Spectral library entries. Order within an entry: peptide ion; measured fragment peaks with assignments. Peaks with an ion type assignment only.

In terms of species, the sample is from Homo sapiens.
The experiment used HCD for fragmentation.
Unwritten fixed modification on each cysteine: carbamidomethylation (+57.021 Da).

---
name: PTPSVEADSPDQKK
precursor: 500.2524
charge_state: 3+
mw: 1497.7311
mz_array: [129.103,130.087,147.113,157.098,159.114,167.082,171.113,181.098,185.093,187.072,187.109,199.108,201.124,213.088,229.119,257.162,266.151,275.209,284.161,299.171,308.177,341.147,351.693,365.183,385.208,385.256,386.241,387.189,403.268,413.203,428.177,464.253,469.242,482.262,484.244,518.295,558.781,593.295,599.269,602.295,611.308,615.348,641.819,650.824,684.369,702.381,817.408,888.446,999.475,1017.490,1116.556,1203.581]
intensity_array: [521,160,242,239,172,320,999,96,376,68,111,508,86,149,104,89,387,112,156,85,250,215,261,79,66,214,197,207,245,234,66,126,147,76,75,180,78,137,223,105,90,523,69,435,80,535,213,324,136,312,113,128]
assignment: ["y1-H2O","y1-NH3","y1","PS-CO internal","SV-CO internal","PS-H2O internal","a2","b2-H2O","PS internal","AD internal","SV internal","b2","VE-CO internal","PD internal","VE internal","QK internal","PSV-H2O internal","y2","PSV internal","y5-H2O++","y5++","PDQ internal","y6++","b4-H2O","TPSV internal","y3-H2O","y3-NH3","SVEA internal","y3","PSVE internal","SPDQ internal","b5-H2O","PDQK internal","b5","PSVEA internal","y4","y10++","b6-H2O","PSVEAD internal","y11++","b6","y5","y12-H2O++","y12++","y6-H2O","y6","y7","y8","y9-H2O","y9","y10","y11"]
Chance of being right: 0.99